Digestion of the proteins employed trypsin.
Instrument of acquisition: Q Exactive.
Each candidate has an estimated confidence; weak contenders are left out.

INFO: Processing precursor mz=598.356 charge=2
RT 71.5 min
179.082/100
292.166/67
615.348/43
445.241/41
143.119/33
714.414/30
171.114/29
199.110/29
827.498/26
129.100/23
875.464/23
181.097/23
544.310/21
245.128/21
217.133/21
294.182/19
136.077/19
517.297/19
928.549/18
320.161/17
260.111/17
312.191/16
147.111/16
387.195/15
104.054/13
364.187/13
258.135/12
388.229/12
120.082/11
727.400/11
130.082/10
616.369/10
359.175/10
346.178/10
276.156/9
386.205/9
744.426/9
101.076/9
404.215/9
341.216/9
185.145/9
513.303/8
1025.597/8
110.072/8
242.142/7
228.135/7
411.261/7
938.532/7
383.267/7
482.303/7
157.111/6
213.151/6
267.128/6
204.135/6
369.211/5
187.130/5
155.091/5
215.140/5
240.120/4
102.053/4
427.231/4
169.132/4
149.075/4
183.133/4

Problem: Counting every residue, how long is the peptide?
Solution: 13 residues.

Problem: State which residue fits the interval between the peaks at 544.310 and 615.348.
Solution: Difference 71.038, in line with alanine (A) (residue mass 71.037).

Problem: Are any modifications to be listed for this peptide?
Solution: None.

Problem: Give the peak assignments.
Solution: 147.111 -> y1 +K, 204.135 -> y2 +G, 445.241 -> y5 +GPS, 544.310 -> y6 +V, 615.348 -> y7 +A, 714.414 -> y8 +V, 827.498 -> y9 +L, 928.549 -> y10 +T, 1025.597 -> y11 +P, 513.303 -> y11++, 171.114 -> b2 +GI, 369.211 -> b4 +PT, 482.303 -> b5 +L, 427.231 -> y5-H2O, 143.119 -> a2, 341.216 -> a4, 228.135 -> int. AVG, 294.182 -> int. IPT-H2O, 312.191 -> int. IPT, 383.267 -> int. LVAV, 411.261 -> int. PTLV

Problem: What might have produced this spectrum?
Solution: GIPTLVAVGPSGK (very strong)